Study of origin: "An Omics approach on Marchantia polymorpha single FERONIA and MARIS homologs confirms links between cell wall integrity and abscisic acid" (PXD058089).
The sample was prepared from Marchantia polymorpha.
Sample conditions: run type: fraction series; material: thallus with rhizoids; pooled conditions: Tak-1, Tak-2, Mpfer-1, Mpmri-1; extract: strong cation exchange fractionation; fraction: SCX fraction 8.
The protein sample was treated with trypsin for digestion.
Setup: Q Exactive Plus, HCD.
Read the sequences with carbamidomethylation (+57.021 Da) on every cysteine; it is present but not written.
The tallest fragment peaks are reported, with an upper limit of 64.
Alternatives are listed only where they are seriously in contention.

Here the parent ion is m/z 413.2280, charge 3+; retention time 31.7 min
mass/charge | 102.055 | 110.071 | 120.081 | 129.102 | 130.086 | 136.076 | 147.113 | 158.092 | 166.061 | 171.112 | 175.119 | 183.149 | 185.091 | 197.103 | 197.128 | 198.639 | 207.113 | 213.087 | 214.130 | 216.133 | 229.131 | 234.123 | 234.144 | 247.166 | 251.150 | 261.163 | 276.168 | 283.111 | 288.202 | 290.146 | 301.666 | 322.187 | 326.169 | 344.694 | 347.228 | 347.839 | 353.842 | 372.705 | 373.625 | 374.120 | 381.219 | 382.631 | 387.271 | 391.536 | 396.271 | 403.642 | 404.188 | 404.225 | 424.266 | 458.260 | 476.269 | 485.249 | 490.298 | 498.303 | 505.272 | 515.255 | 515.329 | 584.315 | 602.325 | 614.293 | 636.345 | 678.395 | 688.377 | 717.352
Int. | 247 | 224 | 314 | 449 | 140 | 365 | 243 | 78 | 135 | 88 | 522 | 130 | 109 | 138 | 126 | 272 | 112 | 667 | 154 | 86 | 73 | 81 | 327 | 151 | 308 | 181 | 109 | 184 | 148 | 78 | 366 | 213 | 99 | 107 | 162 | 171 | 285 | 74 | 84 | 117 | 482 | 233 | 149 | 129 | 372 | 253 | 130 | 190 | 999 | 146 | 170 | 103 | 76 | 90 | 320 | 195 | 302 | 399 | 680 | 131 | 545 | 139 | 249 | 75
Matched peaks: {"y(1) +R": 175.119, "y(2) +T": 276.168, "y(3) +Q": 404.225, "y(4) +T": 505.272, "y(5) +P": 602.325, "y(5) 2+": 301.666, "y(6) +D": 717.352, "b(2) +GR": 214.130, "b(4) +PI": 424.266, "b(5) 2+ +P": 261.163, "b(6) +D": 636.345, "y(1)-NH3": 158.092, "y(5)-H2O": 584.315, "b(2)-NH3": 197.103, "a(4)": 396.271, "int IPD": 326.169}
Proposed peptide: GRPIPDPTQTR
How sure: confident
Modified residues: none; Molecular formula: C52H88N18O17; Theoretical neutral mass: 1236.6575 Da; Explained intensity: 36%; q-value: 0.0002; Protein: Uncharacterized protein (AXG93_537s1040, A0A176WE81); Species: Marchantia polymorpha; Neutral mass: 1236.662 Da; Order not fixed by the main ion series: G1-R2, P3-I4